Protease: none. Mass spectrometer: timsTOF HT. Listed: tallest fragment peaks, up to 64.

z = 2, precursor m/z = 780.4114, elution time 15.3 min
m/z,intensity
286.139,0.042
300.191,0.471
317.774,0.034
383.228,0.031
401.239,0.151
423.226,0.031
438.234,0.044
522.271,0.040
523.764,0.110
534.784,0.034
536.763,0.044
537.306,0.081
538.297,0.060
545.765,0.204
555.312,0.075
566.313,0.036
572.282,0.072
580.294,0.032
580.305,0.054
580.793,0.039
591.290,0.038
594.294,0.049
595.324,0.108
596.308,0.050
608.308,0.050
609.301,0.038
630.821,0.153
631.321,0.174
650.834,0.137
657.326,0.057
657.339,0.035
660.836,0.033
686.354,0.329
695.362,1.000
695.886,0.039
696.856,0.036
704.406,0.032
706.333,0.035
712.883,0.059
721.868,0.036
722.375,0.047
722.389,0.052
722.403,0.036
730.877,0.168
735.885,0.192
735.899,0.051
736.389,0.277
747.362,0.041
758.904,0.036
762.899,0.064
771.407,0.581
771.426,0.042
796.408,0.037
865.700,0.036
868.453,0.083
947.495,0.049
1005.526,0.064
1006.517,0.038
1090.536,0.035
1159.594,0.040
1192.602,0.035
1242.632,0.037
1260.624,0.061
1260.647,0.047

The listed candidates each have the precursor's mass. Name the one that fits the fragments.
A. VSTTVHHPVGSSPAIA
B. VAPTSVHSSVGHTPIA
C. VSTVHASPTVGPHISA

B, sequence VAPTSVHSSVGHTPIA. The b and y ions that match come to 2 for A, 15 for B and 3 for C.

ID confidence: high, 99%
Peak assignments:
- internal PTS, 286.139
- y3, 300.191
- y4-H2O, 383.228
- y4, 401.239
- b5-H2O, 438.234
- b6-H2O, 537.306
- y5, 538.297
- b6, 555.312
- b12^2+, 580.294
- b12^2+ M+1, 580.793
- y6, 595.324
- y12^2+, 596.308
- internal PTSVHS, 609.301
- b13^2+, 630.821
- b13^2+ M+1, 631.321
- y14-H2O^2+, 686.354
- y14^2+, 695.362
- y15-H2O^2+, 721.868
- y15-H2O^2+ M+1, 722.375
- y15^2+, 730.877
- b15^2+, 735.885
- b15^2+ M+1, 736.389
- prec-H2O^2+, 771.407
- y9, 868.453
- b10-H2O, 947.495
- y10, 1005.526
- b12, 1159.594
- b13-H2O, 1242.632
- b13, 1260.624